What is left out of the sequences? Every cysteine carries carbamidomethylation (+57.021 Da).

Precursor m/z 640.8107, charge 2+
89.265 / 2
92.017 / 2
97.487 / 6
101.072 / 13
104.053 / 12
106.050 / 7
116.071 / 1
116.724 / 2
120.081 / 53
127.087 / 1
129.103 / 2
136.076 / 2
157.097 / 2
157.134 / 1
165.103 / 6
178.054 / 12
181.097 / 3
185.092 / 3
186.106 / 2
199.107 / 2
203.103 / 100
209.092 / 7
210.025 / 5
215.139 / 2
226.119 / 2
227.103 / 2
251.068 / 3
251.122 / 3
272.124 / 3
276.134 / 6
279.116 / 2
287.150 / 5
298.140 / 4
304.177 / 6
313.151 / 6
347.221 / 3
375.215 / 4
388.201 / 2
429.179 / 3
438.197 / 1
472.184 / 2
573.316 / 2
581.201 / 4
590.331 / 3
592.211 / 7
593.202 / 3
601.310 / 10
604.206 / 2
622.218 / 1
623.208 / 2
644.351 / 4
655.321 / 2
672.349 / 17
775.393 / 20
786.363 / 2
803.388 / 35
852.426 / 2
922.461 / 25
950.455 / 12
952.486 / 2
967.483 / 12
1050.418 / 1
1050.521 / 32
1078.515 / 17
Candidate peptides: {"FRAPEAMFQPS": "99%"}
Mods: none
Calculated mass: 1279.6019 Da
Precursor error: +3.8 ppm
Bonds covered: 8 of 10
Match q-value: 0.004
Precursor neutral mass: 1279.607 Da
Order not fixed by the main ion series: F1-R2, P4-E5
Assigned peaks:
m/z 101.072: imm Q
m/z 104.053: imm M
m/z 106.050: y1
m/z 120.081: imm F
m/z 185.092: y2-H2O
m/z 199.107: int(PE-CO)
m/z 203.103: y2
m/z 209.092: int(PE-H2O)
m/z 226.119: int(QP)
m/z 227.103: int(PE)
m/z 251.122: int(MF-CO)
m/z 276.134: int(FQ)
m/z 279.116: int(MF)
m/z 287.150: b2-NH3
m/z 298.140: int(APE)
m/z 304.177: b2
m/z 313.151: y3-H2O
m/z 347.221: a3
m/z 375.215: b3
m/z 429.179: int(PEAM)
m/z 573.316: a5
m/z 601.310: b5
m/z 644.351: a6
m/z 655.321: b6-NH3
m/z 672.349: b6
m/z 775.393: a7
m/z 786.363: b7-NH3
m/z 803.388: b7
m/z 922.461: a8
m/z 950.455: b8
m/z 1050.521: a9
m/z 1078.515: b9

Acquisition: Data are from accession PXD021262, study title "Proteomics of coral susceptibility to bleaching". Peptides were generated by digestion with trypsin. The spectra come from Q Exactive, and fragmentation was by HCD.